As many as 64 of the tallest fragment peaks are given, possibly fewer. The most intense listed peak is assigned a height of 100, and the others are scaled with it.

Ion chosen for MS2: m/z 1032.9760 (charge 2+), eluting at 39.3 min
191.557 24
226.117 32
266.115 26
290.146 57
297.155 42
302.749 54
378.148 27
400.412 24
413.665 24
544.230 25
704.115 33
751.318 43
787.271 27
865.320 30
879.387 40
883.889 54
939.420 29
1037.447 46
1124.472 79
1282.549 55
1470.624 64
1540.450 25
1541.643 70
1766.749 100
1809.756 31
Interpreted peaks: 290.146 = y2 +DR | 751.318 = y7 | 879.387 = y9 +GA | 1037.447 = y11 +SA | 1124.472 = y12 +S | 1282.549 = y14 +SA | 1470.624 = y16 +ST | 1541.643 = y17 +A | 1766.749 = y19 +PQ | 883.889 = y19^2 | 939.420 = y20-NH3^2 | 226.117 = int(QP) | 297.155 = int(PQA)
Sequences that fit:
1. AVQPQASTSASSAGASTSADDR (90%)
Calculated mass: 2063.9356 Da | Precursor mass error: +0.9 ppm | Intensity explained: 67% | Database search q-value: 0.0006 | From protein: Uncharacterized protein (CHLRE_03g173000v5, A0A2K3DX66) | Precursor neutral mass: 2063.937 Da

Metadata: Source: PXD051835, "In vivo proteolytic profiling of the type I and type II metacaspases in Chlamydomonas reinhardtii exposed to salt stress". Sampled organism(s): Chlamydomonas reinhardtii. Sample details: material: cells; extract: N-terminal peptides enriched by strong cation exchange; mix: wild type (light label) and metacaspase mutant (heavy label). enzyme=trypsin. Tandem mass spectra were obtained on Q Exactive HF by means of HCD fragmentation.